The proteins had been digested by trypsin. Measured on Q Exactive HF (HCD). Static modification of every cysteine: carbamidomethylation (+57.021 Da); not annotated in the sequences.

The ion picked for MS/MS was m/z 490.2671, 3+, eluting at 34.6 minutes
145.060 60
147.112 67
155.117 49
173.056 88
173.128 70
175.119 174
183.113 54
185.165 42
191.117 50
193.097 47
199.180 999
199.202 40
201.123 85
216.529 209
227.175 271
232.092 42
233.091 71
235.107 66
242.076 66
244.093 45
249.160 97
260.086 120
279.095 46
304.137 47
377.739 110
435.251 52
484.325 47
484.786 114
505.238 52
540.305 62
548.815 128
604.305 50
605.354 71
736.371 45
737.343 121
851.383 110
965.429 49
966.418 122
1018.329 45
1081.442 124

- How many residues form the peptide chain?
  The peptide is 14 residues long.

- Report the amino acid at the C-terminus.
  R, that is, arginine.

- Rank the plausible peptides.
  DGSLQVN[Deamidated]GGRPVLR - 98%

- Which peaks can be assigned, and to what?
  145.060 a2; 173.056 b2; 175.119 y1; 232.092 a3; 242.076 b3-H2O; 260.086 b3; 377.739 y7++; 435.251 y8++; 484.325 y4; 484.786 y9++; 540.305 y10-NH3++; 548.815 y10++; 605.354 y11++